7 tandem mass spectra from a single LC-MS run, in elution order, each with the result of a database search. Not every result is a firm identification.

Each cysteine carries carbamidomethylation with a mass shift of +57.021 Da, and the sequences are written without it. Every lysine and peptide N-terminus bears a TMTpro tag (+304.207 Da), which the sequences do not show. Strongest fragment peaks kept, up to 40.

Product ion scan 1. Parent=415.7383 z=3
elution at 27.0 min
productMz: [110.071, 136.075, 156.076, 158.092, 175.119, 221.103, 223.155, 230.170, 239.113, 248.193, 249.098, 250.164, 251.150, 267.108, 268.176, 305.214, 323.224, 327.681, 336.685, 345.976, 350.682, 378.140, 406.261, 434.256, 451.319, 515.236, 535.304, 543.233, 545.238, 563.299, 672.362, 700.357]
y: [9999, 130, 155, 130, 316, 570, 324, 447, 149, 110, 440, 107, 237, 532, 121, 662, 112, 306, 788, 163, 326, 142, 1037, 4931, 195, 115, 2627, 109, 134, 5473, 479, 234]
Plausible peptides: not identified

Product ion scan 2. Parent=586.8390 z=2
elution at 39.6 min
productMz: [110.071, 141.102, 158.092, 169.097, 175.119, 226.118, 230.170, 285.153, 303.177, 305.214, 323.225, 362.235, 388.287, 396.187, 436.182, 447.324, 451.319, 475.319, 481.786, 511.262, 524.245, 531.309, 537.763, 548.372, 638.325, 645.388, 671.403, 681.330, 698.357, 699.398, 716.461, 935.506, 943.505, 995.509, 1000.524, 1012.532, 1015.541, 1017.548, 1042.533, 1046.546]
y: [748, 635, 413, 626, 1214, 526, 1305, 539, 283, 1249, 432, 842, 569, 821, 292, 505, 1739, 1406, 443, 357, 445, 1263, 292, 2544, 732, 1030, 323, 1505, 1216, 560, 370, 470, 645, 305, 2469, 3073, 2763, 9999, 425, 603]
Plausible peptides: no peptide assigned

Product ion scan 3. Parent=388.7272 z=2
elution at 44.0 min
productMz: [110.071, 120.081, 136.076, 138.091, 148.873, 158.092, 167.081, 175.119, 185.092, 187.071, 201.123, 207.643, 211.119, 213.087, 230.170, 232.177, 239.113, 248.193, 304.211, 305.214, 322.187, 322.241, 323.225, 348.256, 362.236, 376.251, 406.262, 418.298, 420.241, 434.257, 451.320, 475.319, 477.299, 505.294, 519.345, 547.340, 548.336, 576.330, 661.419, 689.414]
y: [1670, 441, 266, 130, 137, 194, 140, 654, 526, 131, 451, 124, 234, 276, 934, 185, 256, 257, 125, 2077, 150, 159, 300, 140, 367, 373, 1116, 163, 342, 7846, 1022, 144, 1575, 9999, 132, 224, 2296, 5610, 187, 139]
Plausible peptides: no confident match

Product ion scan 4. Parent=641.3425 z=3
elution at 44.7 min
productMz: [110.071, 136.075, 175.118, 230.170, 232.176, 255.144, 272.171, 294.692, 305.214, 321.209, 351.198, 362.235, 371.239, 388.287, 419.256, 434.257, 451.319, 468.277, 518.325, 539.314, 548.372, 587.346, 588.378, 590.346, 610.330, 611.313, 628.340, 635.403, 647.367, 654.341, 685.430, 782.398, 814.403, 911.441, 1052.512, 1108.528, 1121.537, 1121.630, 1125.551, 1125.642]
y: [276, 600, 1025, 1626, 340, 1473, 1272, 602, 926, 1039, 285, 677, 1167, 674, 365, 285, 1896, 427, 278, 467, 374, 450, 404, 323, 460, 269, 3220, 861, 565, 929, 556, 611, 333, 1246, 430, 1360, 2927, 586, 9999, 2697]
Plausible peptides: no confident match

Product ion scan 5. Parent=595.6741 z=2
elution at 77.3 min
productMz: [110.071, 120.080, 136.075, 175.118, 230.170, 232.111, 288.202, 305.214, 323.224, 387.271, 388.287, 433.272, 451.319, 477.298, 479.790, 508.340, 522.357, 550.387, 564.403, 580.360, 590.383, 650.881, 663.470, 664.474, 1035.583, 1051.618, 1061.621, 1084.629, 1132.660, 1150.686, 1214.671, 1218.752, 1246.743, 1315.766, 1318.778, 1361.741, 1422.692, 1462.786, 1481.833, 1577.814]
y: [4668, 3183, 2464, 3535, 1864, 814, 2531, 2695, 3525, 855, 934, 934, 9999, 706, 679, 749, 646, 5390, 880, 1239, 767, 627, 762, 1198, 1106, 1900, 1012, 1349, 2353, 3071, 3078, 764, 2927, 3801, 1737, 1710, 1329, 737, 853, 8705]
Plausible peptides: not identified

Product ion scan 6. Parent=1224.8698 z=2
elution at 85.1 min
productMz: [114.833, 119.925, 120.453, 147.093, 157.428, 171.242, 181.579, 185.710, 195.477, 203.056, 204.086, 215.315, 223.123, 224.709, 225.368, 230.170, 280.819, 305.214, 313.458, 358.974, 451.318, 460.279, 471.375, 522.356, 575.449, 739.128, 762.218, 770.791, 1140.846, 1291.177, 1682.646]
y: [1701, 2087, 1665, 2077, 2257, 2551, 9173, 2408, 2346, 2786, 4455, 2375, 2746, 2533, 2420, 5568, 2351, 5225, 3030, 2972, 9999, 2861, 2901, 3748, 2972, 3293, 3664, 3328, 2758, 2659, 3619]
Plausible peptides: unassigned

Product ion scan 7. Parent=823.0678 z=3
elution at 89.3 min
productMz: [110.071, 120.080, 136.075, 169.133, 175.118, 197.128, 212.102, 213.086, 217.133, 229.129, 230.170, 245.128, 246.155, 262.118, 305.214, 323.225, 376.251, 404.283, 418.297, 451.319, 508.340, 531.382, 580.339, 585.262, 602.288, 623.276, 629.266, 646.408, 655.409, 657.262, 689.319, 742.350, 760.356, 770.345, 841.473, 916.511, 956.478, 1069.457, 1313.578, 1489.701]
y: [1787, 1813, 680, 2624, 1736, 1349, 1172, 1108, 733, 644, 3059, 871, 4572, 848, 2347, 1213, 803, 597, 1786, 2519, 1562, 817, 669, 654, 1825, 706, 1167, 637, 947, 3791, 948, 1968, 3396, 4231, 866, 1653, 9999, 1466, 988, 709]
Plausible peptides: not identified

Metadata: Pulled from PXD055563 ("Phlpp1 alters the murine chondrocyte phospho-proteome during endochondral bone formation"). Species: Mus musculus. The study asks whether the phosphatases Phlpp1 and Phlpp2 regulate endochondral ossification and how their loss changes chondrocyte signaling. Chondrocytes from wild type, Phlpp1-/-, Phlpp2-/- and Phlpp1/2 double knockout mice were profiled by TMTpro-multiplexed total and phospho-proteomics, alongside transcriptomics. Recorded for this sample: material: chondrocytes; extract: total protein (unenriched); fraction: 02. Proteolytic enzyme: trypsin. Source instrument: Orbitrap Fusion Lumos.